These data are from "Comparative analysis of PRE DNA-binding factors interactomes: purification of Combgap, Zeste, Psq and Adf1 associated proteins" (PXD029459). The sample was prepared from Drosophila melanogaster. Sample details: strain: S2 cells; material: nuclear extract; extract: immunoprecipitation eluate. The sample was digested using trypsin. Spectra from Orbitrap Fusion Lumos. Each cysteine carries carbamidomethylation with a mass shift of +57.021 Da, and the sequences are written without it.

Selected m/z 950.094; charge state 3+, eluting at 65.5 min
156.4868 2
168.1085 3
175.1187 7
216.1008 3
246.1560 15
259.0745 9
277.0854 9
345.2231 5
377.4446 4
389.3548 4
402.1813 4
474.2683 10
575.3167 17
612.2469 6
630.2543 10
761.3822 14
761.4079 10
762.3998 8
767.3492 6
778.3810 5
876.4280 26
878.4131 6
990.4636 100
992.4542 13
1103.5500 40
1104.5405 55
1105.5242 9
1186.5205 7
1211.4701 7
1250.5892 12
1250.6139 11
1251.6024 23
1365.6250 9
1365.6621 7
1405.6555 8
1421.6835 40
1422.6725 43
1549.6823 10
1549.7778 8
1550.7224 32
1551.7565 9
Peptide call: EM[+15.9949]VGNTYSQCIQGNFLNDWTEVAR
Conf.: 0.99
Competing matches: none
Calculated monoisotopic mass: 2847.2592 Da
Intensity explained: 49%
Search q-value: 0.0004
Protein: Probable enoyl-CoA hydratase, mitochondrial (Echs1, Q7JR58)
Location: 107-130
Order taken from the database: E1-M2, V3-Q12, G13-N14, D18-W19
Labelled peaks:
990.4636 → y8+
1421.6835 → y12+
1103.5500 → y9+
876.4280 → y7+
575.3167 → y5+
246.1560 → y2+
1250.6139 → y10+
630.2543 → b6-H2O+
474.2683 → y4+
259.0745 → b2-H2O+
277.0854 → b2+
175.1187 → y1+
345.2231 → y3+
402.1813 → internal-QCI